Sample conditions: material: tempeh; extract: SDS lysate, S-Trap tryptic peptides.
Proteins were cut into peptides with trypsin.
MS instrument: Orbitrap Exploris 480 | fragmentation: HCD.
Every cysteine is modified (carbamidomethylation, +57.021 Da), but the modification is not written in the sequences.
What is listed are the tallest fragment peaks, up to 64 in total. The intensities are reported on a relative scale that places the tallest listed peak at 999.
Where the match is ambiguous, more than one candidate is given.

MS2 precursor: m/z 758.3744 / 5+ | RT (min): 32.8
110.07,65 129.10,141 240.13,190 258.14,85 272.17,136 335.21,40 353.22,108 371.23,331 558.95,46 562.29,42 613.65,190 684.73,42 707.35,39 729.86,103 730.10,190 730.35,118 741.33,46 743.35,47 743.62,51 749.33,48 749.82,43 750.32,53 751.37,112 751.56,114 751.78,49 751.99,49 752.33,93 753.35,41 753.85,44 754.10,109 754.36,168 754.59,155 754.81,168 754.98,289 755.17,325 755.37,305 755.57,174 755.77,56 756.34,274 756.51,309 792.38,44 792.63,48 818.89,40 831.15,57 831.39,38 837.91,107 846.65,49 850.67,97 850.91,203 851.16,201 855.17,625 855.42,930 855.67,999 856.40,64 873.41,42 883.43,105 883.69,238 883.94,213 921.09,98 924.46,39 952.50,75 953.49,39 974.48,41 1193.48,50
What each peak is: immonium H 110.07, y1-H2O 129.10, b2-H2O 240.13, b2 258.14, b3-H2O 353.22, b3 371.23, y15+++ 558.95, y13-H2O++ 729.86, y13-NH3++ 730.35, precursor-NH3^5 754.98, precursor-NH3^5 iso1 755.17, precursor-NH3^5 iso2 755.37, precursor-NH3^5 iso3 755.57, y15++ 837.91, y8 952.50, y18++ 974.48
Likeliest peptide: EKLPGVGGGNNNKEHAHTTTAPTTATNHPADQHEKK
Reliability: 60%